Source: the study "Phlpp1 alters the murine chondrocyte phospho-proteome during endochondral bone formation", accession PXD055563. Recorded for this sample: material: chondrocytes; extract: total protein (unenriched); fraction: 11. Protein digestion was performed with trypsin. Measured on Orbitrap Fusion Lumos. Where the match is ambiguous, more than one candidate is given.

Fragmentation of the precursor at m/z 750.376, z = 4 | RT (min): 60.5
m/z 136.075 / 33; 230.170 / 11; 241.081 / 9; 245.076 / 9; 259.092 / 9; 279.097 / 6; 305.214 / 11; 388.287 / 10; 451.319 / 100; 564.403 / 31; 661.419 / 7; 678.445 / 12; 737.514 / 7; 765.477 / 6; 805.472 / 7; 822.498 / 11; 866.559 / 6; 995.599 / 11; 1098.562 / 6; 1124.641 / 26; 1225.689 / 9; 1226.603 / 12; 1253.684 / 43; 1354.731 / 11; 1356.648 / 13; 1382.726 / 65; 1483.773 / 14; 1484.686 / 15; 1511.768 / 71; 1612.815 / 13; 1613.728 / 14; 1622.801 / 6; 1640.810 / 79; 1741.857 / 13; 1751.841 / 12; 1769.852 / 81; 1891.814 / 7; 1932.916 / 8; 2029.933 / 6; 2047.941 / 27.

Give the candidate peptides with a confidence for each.
(+304.21)-K(+304.21)EEEEEEEEYDEGSNLK(+304.21)
Est. probability: 0.99

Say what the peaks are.
imm(Y) = 136.075, internal EE-H2O = 241.081, internal DE = 245.076, internal EE = 259.092, internal YD = 279.097, whole tag = 305.214, y1 = 451.319, y2 = 564.403, y3-NH3 = 661.419, y3 = 678.445, b1 = 737.514, y4 = 765.477, y5-NH3 = 805.472, y5 = 822.498, b2 = 866.559, b3 = 995.599, b4 = 1124.641, a5 = 1225.689, b5 = 1253.684, a6 = 1354.731, b6 = 1382.726, a7 = 1483.773, b7 = 1511.768, a8 = 1612.815, b8-H2O = 1622.801, b8 = 1640.810, a9 = 1741.857, b9-H2O = 1751.841, b9 = 1769.852, b10 = 1932.916, b11-H2O = 2029.933, b11 = 2047.941

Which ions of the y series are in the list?
y1, y2, y3, y4 and y5.

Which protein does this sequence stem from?
Malectin (Mlec, Q6ZQI3), residues 229 to 245.